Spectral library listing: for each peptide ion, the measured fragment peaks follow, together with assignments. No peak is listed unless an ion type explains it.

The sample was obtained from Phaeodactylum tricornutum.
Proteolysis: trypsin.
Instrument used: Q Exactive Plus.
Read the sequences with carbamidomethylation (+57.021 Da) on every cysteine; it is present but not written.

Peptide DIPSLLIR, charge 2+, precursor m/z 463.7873
70.066 593 imm P
86.097 999 imm L/I
88.039 19 a1
157.097 60 internal-PS-28
158.092 24 y1-17
175.119 163 y1
183.148 15 internal-IP-28
185.091 92 internal-PS
199.180 22 internal-LL-28
201.123 552 a2
211.143 14 internal-IP
227.174 21 internal-LL
229.117 39 b2
288.202 18 y2
349.730 183 y6^2
401.287 56 y3
411.257 16 internal-IPSL
514.367 120 y4
583.386 13 y5-18
601.401 274 y5
698.452 258 y6
ID confidence: high